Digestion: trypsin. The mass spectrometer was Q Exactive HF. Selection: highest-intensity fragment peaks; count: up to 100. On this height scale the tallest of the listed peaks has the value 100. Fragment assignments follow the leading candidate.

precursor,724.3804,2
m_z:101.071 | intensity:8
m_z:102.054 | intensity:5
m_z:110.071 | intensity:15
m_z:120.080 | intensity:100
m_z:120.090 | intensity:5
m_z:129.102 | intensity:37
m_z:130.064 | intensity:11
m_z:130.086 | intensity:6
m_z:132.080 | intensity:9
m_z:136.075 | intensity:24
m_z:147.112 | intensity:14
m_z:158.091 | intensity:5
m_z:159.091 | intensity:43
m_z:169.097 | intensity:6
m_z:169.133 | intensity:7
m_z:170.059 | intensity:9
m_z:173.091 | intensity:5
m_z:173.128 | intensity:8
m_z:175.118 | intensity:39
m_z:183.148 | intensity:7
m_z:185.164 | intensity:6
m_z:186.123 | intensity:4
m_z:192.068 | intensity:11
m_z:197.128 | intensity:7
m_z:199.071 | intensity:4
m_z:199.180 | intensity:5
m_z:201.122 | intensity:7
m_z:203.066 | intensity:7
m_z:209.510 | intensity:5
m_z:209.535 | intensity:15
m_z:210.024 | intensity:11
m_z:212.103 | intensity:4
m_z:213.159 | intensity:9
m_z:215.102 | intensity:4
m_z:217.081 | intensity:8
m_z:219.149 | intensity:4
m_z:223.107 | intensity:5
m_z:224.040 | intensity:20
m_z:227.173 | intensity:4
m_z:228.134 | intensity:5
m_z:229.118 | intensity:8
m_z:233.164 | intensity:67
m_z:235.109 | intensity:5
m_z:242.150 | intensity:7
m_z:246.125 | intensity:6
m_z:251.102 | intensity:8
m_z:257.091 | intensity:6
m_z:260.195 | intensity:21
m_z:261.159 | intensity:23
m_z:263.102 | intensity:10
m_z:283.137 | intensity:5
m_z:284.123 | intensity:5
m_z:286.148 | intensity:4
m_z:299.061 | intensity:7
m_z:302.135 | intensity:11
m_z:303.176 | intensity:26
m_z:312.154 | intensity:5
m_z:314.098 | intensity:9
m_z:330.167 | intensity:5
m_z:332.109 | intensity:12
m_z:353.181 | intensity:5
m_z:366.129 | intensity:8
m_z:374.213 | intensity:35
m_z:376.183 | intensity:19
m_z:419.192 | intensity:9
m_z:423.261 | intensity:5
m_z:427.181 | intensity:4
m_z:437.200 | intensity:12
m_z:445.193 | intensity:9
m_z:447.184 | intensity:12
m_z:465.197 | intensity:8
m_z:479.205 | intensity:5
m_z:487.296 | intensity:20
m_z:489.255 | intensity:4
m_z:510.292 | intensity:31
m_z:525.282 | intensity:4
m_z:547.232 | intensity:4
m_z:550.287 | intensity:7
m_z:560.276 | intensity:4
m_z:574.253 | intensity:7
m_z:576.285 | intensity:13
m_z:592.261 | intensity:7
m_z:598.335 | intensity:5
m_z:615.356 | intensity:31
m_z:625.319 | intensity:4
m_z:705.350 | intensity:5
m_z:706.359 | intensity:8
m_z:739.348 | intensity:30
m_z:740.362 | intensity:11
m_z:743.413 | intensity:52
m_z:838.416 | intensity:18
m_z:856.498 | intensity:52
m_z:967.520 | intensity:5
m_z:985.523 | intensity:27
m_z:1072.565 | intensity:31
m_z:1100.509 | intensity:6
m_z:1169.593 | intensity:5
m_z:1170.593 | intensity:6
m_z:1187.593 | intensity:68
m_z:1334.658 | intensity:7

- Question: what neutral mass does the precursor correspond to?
  Neutral mass = 2 × (m/z − 1.00728) = 1446.746 Da.

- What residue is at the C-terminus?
  Arginine (R)

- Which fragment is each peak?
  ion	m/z
y1	175.118
y3	303.176
y4	374.213
y5	487.296
y6	615.356
y7	743.413
y8	856.498
y9	985.523
y10	1072.565
y11	1187.593
y12	1334.658
b2	261.159
b3	376.183
b5	592.261
b6	705.350
y1-NH3	158.091
y3-NH3	286.148
y6-NH3	598.335
y9-H2O	967.520
y11-H2O	1169.593
b5-H2O	574.253
a2	233.164
internal SE-H2O	199.071
internal DS	203.066
internal SE	217.081
internal FD-CO	235.109
internal LQ	242.150
internal FD	263.102
internal SEL-H2O	312.154
internal DSE-H2O	314.098
internal SEL	330.167
internal DSE	332.109
internal DSEL	445.193
imm. Q	101.071
imm. E	102.054
imm. F	120.080
y11-H2O M+1	1170.593

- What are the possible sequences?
  1. LFDSELQQIAGAR, 99%